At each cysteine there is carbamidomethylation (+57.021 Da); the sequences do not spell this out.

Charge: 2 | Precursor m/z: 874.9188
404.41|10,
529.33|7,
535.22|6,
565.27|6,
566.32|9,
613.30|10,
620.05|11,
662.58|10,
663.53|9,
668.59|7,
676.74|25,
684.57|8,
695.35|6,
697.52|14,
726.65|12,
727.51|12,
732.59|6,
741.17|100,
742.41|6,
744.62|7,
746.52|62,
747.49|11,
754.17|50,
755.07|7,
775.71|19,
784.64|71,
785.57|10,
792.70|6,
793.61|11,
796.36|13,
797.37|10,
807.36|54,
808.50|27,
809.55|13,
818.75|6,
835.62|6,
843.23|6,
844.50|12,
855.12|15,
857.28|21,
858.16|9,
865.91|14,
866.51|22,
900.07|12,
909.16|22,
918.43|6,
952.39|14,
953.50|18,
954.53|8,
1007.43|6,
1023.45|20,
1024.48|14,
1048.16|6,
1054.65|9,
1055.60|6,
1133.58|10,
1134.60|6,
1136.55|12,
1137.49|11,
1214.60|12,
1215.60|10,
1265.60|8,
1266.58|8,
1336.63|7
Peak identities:
741.17	b13++
784.64	b14++
754.17	y13++
1023.45	y8
953.50	b9
697.52	y12++
952.39	y7
865.91	precursor-H2O++
1024.48	y8 isotope
796.36	y6
1214.60	b11
1136.55	y9
1215.60	b11 isotope
613.30	b6
1054.65	b10
1265.60	y10
1266.58	y10 isotope
954.53	b9 isotope
1336.63	y11
535.22	y4
695.35	y5
1055.60	b10 isotope
Call: LELGAEIARTCHESY [99%]
Molecular formula: C74H117N21O26S; Theoretical neutral mass: 1747.8199 Da; Bond coverage: 12 of 14; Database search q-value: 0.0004; Residues the ladder does not order: L1-E2, H12-E13

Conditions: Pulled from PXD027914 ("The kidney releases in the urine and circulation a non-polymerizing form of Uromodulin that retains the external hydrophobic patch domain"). The biological material was derived from Homo sapiens. Experimental condition: method: Orbitrap Fusion Lumos, chymotrypsin digest, CID. Enzyme used for proteolysis: chymotrypsin. Fragmented using CID. Low-resolution MS/MS; allow 0.5 m/z on fragment masses.